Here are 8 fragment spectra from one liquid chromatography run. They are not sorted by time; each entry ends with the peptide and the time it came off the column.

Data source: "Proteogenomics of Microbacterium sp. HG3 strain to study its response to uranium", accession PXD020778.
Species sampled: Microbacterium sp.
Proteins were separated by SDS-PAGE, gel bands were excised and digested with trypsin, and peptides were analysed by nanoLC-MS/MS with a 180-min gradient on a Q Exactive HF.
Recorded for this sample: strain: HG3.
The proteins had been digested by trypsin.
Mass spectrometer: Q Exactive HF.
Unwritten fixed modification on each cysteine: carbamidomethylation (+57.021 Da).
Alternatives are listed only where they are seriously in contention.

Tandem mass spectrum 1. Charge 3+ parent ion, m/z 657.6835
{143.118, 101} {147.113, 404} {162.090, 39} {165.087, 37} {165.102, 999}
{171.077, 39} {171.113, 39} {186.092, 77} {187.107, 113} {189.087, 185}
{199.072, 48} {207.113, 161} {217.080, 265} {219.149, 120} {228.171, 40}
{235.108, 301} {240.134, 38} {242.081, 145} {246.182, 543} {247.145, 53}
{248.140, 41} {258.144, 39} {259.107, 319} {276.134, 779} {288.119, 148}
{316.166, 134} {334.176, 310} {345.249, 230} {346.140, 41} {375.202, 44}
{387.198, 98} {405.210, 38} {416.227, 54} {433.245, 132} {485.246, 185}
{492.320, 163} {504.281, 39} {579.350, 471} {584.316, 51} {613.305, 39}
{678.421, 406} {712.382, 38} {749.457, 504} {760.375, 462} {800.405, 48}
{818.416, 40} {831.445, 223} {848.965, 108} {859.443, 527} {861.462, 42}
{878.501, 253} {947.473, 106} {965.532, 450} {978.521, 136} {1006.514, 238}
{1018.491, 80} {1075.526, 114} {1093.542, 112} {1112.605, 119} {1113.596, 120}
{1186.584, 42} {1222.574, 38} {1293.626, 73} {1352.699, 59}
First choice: FQVNRDVFSEAVSFVVK
ID confidence: almost certain
What each peak is: 147.113: y1, 246.182: y2, 345.249: y3, 492.320: y4, 579.350: y5, 678.421: y6, 749.457: y7, 878.501: y8, 965.532: y9, 1112.605: y10, 276.134: b2, 375.202: b3, 760.375: b6, 859.443: b7, 1006.514: b8, 1093.542: b9, 1222.574: b10, 1293.626: b11, 228.171: y2-H2O, 259.107: b2-NH3, 1075.526: b9-H2O, 248.140: a2, 831.445: a7, 978.521: a8, 143.118: int. AV-CO, 171.113: int. AV, 187.107: int. VS, 207.113: int. FS-CO, 219.149: int. VF-CO, 235.108: int. FS, 240.134: int. AVS-H2O, 247.145: int. VF, 258.144: int. AVS, 288.119: int. SEA, 316.166: int. VFS-H2O, 334.176: int. VFS, 433.245: int. VSFV, 485.246: int. VNRD
Elution time: 94.9 minutes

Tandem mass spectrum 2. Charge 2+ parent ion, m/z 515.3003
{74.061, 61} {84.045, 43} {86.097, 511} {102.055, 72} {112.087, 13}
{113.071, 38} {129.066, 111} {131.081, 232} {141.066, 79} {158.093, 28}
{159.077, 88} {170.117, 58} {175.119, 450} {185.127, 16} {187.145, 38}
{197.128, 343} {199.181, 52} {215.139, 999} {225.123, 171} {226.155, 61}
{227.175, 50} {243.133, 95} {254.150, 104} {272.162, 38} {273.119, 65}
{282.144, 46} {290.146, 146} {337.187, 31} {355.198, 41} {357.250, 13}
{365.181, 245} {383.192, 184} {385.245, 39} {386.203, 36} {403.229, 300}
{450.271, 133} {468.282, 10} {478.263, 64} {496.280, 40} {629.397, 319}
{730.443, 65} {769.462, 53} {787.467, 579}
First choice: EIGTILIDR
ID confidence: almost certain
What each peak is: 175.119: y1, 290.146: y2, 403.229: y3, 629.397: y5, 730.443: y6, 787.467: y7, 243.133: b2, 158.093: y1-NH3, 273.119: y2-NH3, 386.203: y3-NH3, 769.462: y7-H2O, 225.123: b2-H2O, 282.144: b3-H2O, 383.192: b4-H2O, 496.280: b5-H2O, 102.055: a1, 215.139: a2, 272.162: a3, 131.081: int. GT-CO, 141.066: int. GT-H2O, 159.077: int. GT, 199.181: int. IL-CO, 227.175: int. IL, 385.245: int. IGTI, 74.061: imm. T, 84.045: imm. E-H2O, 86.097: imm. L/I, 112.087: imm. R-NH3
Elution time: 58.1 minutes

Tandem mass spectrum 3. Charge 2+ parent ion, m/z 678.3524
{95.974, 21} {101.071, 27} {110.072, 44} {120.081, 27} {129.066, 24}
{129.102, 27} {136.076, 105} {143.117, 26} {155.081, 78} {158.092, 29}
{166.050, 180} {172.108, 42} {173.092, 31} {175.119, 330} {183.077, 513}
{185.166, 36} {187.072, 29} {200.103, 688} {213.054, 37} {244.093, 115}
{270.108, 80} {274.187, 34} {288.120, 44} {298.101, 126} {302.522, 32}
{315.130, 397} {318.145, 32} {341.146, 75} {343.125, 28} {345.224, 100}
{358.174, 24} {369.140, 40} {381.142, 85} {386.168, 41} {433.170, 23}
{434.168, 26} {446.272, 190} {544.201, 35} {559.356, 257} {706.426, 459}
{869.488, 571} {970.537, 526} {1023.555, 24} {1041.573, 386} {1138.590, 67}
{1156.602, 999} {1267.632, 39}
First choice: AQDATYFLTAVR
ID confidence: almost certain
What each peak is: 175.119: y1, 274.187: y2, 345.224: y3, 446.272: y4, 559.356: y5, 706.426: y6, 869.488: y7, 970.537: y8, 1041.573: y9, 1156.602: y10, 200.103: b2, 315.130: b3, 386.168: b4, 158.092: y1-NH3, 1023.555: y9-H2O, 1138.590: y10-H2O, 1267.632: y11-NH3, 183.077: b2-NH3, 298.101: b3-NH3, 369.140: b4-NH3, 172.108: a2, 358.174: a4, 155.081: int. AT-H2O, 173.092: int. AT, 187.072: int. DA, 244.093: int. QD, 270.108: int. DAT-H2O, 288.120: int. DAT, 101.071: imm. Q, 120.081: imm. F, 136.076: imm. Y
Elution time: 70.2 minutes

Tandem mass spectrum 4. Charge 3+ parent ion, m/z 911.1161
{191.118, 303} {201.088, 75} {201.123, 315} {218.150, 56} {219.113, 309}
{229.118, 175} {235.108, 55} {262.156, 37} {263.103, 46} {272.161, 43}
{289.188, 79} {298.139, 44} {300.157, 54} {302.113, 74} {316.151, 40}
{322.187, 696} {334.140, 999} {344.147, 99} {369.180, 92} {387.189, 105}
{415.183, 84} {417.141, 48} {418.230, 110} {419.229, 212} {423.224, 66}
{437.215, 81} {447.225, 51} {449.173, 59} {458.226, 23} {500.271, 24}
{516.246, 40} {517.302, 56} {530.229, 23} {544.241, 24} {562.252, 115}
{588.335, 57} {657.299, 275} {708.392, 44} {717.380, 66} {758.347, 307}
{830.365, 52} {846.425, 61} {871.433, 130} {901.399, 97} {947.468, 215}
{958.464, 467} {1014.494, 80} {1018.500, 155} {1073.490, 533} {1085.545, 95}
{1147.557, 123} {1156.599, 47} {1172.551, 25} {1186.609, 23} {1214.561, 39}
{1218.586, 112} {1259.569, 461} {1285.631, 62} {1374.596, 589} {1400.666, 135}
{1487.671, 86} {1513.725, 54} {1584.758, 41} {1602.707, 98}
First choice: LDSAIATGREAAEDLAEATEEAVEAAK
ID confidence: almost certain
What each peak is: 218.150: y2, 289.188: y3, 418.230: y4, 517.302: y5, 588.335: y6, 717.380: y7, 846.425: y8, 947.468: y9, 1018.500: y10, 1147.557: y11, 1218.586: y12, 229.118: b2, 316.151: b3, 387.189: b4, 500.271: b5, 1156.599: b12, 1285.631: b13, 1400.666: b14, 272.161: y3-NH3, 298.139: b3-H2O, 369.180: b4-H2O, 201.123: a2, 300.157: int. DLA
Looks chimeric with: FADIDWDSLTGYDFR [z=2] - 219.113: b2, 322.187: y2, 334.140: b3, 437.215: y3, 447.225: b4, 562.252: b5, 657.299: y5, 758.347: y6, 871.433: y7, 958.464: y8, 1073.490: y9, 1259.569: y10, 1374.596: y11, 1602.707: y13
Elution time: 109.1 minutes

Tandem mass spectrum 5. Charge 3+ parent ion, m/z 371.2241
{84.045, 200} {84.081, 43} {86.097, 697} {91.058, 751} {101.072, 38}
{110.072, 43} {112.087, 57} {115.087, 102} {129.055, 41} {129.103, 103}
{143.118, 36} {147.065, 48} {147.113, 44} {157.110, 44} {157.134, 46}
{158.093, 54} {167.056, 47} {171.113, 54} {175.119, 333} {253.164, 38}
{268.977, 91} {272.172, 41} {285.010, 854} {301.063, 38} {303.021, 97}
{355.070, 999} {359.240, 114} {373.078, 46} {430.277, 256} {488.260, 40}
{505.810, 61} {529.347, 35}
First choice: TPDRLVAAIR
ID confidence: almost certain
What each peak is: 175.119: y1, 359.240: y3, 430.277: y4, 529.347: y5, 505.810: y9^2+, 157.110: y1-H2O, 158.093: y1-NH3, 171.113: a2, 86.097: imm. L/I, 112.087: imm. R-NH3
Elution time: 28.6 minutes

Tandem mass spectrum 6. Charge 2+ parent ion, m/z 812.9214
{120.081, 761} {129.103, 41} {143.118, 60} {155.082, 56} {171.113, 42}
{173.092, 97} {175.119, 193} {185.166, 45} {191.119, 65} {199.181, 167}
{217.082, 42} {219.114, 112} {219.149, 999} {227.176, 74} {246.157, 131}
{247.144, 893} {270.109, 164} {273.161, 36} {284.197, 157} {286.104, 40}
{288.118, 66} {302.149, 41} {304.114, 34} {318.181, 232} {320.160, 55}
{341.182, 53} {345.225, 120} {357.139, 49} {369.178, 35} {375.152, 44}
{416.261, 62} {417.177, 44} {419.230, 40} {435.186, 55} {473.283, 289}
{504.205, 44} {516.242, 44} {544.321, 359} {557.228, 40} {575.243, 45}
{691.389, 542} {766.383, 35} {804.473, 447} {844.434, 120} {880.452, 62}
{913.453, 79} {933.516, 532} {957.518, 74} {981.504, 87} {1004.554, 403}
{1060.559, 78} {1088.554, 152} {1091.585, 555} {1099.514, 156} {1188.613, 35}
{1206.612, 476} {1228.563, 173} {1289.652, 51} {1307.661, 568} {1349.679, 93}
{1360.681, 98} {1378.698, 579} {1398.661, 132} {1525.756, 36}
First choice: VFATDSAELFAGAGLR
ID confidence: almost certain
What each peak is: 175.119: y1, 345.225: y3, 416.261: y4, 473.283: y5, 544.321: y6, 691.389: y7, 804.473: y8, 933.516: y9, 1004.554: y10, 1091.585: y11, 1206.612: y12, 1307.661: y13, 1378.698: y14, 1525.756: y15, 247.144: b2, 318.181: b3, 419.230: b4, 1188.613: y12-H2O, 1289.652: y13-H2O, 1360.681: y14-H2O, 516.242: b5-H2O, 219.149: a2, 143.118: int. GL-CO, 155.082: int. AT-H2O, 171.113: int. GL, 173.092: int. AT, 191.119: int. FA-CO, 217.082: int. TD, 219.114: int. FA, 270.109: int. ATD-H2O, 286.104: int. TDS-H2O, 288.118: int. ATD, 302.149: int. FAT-H2O, 304.114: int. TDS, 320.160: int. FAT, 375.152: int. ATDS, 435.186: int. FATD, 120.081: imm. F
Looks chimeric with: RVQFTPDLMPGDVTGSLVYDAR [z=3] - 246.157: y2, 844.434: b7, 880.452: y8, 957.518: b8, 981.504: y9, 1088.554: b9, 1349.679: y13
Elution time: 85.1 minutes

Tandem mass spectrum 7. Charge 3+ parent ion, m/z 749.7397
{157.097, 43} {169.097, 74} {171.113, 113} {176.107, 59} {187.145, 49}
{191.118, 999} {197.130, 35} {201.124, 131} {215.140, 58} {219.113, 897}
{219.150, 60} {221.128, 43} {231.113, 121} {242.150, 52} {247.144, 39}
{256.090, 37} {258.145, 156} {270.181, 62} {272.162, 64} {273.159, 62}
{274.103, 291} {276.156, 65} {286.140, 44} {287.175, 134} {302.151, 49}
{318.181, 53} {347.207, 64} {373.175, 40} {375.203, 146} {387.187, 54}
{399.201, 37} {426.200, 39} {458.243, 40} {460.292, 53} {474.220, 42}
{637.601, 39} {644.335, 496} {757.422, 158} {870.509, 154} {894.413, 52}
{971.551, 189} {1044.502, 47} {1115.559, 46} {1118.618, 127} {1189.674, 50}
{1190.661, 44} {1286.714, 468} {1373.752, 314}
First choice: AFVGLTGDISPAFTLLPRDEK
ID confidence: almost certain
What each peak is: 276.156: y2, 644.335: y5, 757.422: y6, 870.509: y7, 971.551: y8, 1118.618: y9, 1189.674: y10, 1286.714: y11, 1373.752: y12, 219.113: b2, 318.181: b3, 375.203: b4, 258.145: y2-H2O, 373.175: y3-H2O, 191.118: a2, 347.207: a4, 157.097: int. VG, 169.097: int. PA, 171.113: int. GL, 187.145: int. LT-CO, 197.130: int. LT-H2O, 201.124: int. IS, 215.140: int. LT, 219.150: int. FV-CO, 247.144: int. FV, 270.181: int. VGL, 272.162: int. GLT, 274.103: int. TGD, 286.140: int. GDI, 387.187: int. LTGD
Elution time: 94.7 minutes

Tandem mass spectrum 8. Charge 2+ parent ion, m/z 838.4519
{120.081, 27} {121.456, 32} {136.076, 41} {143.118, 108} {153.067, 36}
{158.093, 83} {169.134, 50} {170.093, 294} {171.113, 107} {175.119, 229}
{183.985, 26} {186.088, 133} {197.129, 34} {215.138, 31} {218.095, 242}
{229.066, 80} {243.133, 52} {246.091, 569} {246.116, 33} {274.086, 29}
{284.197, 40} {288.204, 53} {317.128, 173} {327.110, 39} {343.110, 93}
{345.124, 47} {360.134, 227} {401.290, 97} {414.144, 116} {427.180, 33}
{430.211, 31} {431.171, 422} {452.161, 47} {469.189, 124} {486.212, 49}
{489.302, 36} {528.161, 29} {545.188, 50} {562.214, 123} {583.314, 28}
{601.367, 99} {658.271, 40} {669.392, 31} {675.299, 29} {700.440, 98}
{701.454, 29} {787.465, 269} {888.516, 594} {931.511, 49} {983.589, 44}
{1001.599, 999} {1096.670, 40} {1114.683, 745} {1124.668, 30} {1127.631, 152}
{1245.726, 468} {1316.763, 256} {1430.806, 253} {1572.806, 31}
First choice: NMNAMILTSVAEILR
ID confidence: almost certain
What each peak is: 175.119: y1, 288.204: y2, 401.290: y3, 601.367: y5, 700.440: y6, 787.465: y7, 888.516: y8, 1001.599: y9, 1114.683: y10, 1245.726: y11, 1316.763: y12, 1430.806: y13, 246.091: b2, 360.134: b3, 431.171: b4, 562.214: b5, 675.299: b6, 158.093: y1-NH3, 983.589: y9-H2O, 1096.670: y10-H2O, 229.066: b2-NH3, 343.110: b3-NH3, 414.144: b4-NH3, 545.188: b5-NH3, 658.271: b6-NH3, 218.095: a2, 186.088: int. NA, 197.129: int. LT-H2O, 215.138: int. LT, 243.133: int. EI, 317.128: int. MNA, 430.211: int. NAMI
Looks chimeric with: GLLESSGGTAVALQTPVDDLVASLAK [z=3] - 171.113: b2, 284.197: b3, 489.302: y5, 701.454: y7, 931.511: y9, 1127.631: y11
Elution time: 121.4 minutes